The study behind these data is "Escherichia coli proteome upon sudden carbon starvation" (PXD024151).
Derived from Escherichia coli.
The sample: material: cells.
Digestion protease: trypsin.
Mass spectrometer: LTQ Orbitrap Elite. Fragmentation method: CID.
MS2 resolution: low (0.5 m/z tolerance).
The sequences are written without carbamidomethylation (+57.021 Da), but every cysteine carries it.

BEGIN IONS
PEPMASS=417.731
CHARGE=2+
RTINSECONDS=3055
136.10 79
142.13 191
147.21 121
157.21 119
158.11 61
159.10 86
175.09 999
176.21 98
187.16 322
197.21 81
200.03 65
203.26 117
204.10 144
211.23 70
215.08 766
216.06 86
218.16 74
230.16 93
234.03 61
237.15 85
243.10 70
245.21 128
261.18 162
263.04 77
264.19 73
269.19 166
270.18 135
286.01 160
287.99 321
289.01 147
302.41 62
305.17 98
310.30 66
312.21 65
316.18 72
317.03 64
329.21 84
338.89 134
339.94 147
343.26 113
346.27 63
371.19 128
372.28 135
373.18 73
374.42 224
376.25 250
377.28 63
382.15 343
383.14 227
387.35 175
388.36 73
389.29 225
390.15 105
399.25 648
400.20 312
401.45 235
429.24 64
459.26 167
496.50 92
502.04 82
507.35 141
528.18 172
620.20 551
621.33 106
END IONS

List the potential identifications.
LTLMSNR
Estimated probability: 95%

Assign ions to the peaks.
175.09: y1; 187.16: a2; 197.21: b2-H2O; 215.08: b2; 310.30: b3-H2O; 376.25: y3; 377.28: y3 iso1; 459.26: b4; 507.35: y4; 528.18: b5-H2O; 620.20: y5; 621.33: y5 iso1